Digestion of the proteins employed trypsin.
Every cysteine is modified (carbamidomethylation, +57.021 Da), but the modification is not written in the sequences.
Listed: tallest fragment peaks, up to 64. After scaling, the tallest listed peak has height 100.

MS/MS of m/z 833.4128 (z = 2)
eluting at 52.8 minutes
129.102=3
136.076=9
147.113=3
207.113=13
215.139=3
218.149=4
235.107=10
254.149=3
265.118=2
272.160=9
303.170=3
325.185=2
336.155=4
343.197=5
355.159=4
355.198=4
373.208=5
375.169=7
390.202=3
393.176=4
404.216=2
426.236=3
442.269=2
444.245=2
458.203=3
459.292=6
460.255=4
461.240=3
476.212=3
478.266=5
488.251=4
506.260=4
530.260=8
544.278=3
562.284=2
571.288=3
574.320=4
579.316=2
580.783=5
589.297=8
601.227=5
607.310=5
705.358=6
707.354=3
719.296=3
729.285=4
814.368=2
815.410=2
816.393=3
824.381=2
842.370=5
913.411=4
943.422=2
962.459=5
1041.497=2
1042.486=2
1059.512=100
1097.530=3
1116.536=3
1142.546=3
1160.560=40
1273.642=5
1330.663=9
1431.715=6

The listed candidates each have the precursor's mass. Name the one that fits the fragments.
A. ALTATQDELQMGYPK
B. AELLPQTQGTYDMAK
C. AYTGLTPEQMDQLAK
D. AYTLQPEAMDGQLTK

The answer is C.

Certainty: firm, 99%
What each peak is:
y1-H2O: 129.102
Imm-Y: 136.076
y1: 147.113
a2: 207.113
int LT: 215.139
y2: 218.149
b2: 235.107
int TGL-H2O: 254.149
int YT: 265.118
int TGL: 272.160
b3: 336.155
int PEQ: 355.159
int TGLT: 373.208
b4-H2O: 375.169
b4: 393.176
y4-NH3: 442.269
y4: 459.292
a5: 478.266
b5-H2O: 488.251
b5: 506.260
y9++: 530.260
y5: 574.320
a6: 579.316
y10++: 580.783
b6-H2O: 589.297
int PEQMD: 601.227
b6: 607.310
y6: 705.358
y13-H2O++: 707.354
int PEQMDQ: 729.285
y7-NH3: 816.393
y8: 962.459
y9-H2O: 1041.497
y9-NH3: 1042.486
y9: 1059.512
y10-H2O: 1142.546
y10: 1160.560
y11: 1273.642
y12: 1330.663
y13: 1431.715